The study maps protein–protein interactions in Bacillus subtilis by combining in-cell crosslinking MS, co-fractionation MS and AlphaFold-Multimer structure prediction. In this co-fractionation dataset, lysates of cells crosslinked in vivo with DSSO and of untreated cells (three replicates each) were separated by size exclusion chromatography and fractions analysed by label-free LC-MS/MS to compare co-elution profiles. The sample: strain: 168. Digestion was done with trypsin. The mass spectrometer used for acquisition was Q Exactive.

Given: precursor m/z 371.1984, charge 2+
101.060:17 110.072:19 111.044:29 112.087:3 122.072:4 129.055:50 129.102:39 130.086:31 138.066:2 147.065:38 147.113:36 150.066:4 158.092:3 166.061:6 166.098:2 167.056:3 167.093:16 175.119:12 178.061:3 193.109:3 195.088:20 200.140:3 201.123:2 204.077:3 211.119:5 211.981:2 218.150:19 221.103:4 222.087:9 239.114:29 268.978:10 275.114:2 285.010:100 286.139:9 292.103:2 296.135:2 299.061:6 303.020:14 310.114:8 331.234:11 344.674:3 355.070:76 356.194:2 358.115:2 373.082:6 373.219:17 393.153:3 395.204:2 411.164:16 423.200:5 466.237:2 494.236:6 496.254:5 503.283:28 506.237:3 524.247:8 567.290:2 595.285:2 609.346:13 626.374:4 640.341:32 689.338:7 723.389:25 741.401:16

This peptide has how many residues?
Number of residues: 7.

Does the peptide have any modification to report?
No reportable modification.

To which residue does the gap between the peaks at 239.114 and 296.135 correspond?
The spacing comes out at 57.021. That corresponds to glycine (G), residue mass 57.021.

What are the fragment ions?
147.113: y(1), 218.150: y(2), 331.234: y(3), 503.283: y(5), 640.341: y(6), 239.114: b(2), 296.135: b(3), 411.164: b(4), 524.247: b(5), 595.285: b(6), 129.102: y(1)-H2O, 130.086: y(1)-NH3, 200.140: y(2)-H2O, 201.123: y(2)-NH3, 221.103: b(2)-H2O, 393.153: b(4)-H2O, 506.237: b(5)-H2O, 211.119: a(2), 496.254: a(5), 567.290: a(6), 286.139: internal GDI, 310.114: internal HGD, 423.200: internal HGDI, 110.072: Imm-H

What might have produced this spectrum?
THGDIAK - secure

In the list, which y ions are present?
y1, y2, y3, y5 and y6.

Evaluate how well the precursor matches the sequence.
The calculated m/z comes out at 371.1981, for an error of +0.7 ppm.

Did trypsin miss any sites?
Count: 0.

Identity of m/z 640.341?
m/z 640.341 is assigned as y(6), that is, the last 6 residues (HGDIAK), charge 1+.